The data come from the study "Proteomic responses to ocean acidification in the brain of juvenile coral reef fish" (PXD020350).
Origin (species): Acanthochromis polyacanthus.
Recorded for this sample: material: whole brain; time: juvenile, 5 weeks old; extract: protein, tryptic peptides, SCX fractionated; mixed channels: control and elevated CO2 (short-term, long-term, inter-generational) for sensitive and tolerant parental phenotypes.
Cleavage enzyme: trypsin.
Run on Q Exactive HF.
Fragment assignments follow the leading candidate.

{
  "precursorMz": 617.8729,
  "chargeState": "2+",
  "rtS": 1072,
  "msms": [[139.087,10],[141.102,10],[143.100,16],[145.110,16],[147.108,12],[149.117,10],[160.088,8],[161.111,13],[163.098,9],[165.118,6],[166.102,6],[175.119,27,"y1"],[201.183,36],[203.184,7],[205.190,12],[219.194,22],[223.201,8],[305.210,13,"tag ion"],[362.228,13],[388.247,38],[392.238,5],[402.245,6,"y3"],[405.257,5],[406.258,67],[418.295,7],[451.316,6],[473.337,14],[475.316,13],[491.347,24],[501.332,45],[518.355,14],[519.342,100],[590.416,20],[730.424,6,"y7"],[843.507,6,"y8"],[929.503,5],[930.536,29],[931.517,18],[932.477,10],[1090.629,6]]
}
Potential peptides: {"[+304.2054]-SLASAVVQR": "90%"}
Elemental formula: C46[13C]7H95N16[15N]O16; Calculated mass: 1233.7348 Da; Mass error: -2.9 ppm; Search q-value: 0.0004; Source protein: Iron-sulfur cluster transfer protein NUBPL (A0A3Q1G2K9); Location: 312-320; Protein's organism: Acanthochromis polyacanthus; Observed mass: 1233.731 Da